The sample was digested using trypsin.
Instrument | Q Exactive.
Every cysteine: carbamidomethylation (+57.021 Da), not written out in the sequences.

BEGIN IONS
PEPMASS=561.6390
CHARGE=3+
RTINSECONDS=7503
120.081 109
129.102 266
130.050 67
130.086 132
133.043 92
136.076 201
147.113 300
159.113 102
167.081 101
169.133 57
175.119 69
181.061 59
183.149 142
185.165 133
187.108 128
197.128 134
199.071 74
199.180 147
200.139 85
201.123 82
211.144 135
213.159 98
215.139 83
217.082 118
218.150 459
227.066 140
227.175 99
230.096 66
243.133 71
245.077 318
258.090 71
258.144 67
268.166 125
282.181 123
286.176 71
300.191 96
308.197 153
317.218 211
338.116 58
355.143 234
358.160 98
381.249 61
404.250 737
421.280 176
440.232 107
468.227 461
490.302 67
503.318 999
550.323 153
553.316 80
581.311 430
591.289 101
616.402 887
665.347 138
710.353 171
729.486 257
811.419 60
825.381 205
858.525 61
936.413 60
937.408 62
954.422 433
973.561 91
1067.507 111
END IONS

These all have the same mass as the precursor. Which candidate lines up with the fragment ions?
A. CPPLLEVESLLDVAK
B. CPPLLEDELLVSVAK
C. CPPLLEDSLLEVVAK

The peptide is CPPLLEDELLVSVAK (B). b and y ion matches: 10 for A, 18 for B and 12 for C.

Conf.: 0.98
Annotation:
147.113	y1
218.150	y2
317.218	y3
159.113	y3++
404.250	y4
503.318	y5
616.402	y6
729.486	y7
858.525	y8
973.561	y9
258.090	b2
355.143	b3
468.227	b4
581.311	b5
710.353	b6
825.381	b7
954.422	b8
1067.507	b9
129.102	y1-H2O
130.086	y1-NH3
200.139	y2-H2O
201.123	y2-NH3
300.191	y3-NH3
936.413	b8-H2O
133.043	a1
230.096	a2
440.232	a4
553.316	a5
183.149	internal-PL-CO
185.165	internal-LV-CO
187.108	internal-VS
199.180	internal-LL-CO
211.144	internal-PL
213.159	internal-LV
215.139	internal-LE-CO
217.082	internal-ED-CO
227.066	internal-ED-H2O
227.175	internal-LL
243.133	internal-LE
245.077	internal-ED
258.144	internal-SVA
268.166	internal-VSV-H2O
286.176	internal-VSV
308.197	internal-PPL
358.160	internal-LED
421.280	internal-PPLL
550.323	internal-PPLLE
665.347	internal-PPLLED
937.408	b8-H2O iso1